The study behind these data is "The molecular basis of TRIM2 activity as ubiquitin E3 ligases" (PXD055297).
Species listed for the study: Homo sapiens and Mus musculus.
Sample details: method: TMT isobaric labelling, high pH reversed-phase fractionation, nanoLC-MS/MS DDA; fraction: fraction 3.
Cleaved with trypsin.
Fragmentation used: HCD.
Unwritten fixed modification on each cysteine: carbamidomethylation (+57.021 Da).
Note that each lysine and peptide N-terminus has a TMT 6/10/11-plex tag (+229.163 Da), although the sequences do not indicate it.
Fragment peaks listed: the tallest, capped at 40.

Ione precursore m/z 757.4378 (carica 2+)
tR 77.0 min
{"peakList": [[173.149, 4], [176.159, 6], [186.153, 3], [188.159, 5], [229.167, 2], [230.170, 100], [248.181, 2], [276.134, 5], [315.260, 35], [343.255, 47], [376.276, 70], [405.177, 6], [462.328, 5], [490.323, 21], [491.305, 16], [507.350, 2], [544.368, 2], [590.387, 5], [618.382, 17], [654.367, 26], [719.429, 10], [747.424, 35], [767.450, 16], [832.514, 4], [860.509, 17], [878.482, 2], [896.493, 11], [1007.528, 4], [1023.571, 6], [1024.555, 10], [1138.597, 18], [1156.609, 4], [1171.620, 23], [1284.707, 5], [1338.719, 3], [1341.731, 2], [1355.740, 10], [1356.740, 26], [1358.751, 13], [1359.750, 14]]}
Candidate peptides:
- IFQEIYDK (confidence 99%)
Modified residues: only the fixed ones
Chemical formula: C66[13C]8H114N12[15N]2O19
Monoisotopic mass: 1512.8594 Da
Cleavages seen: 7 of 7
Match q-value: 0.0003
Specificity: one end was not made by the enzyme
Residues the ladder does not order: none
Peaks accounted for:
cleaved tag	230.17
int(FQ)	276.13
a1	315.26
b1	343.26
y1	376.28
int(FQE)	405.18
a2	462.33
b2	490.32
y2	491.31
a3	590.39
b3	618.38
y3	654.37
a4	719.43
b4	747.42
y4	767.45
a5	832.51
b5	860.51
y5-H2O	878.48
y5	896.49
y6-NH3	1007.53
b6	1023.57
y6	1024.56
b7	1138.60
y7	1171.62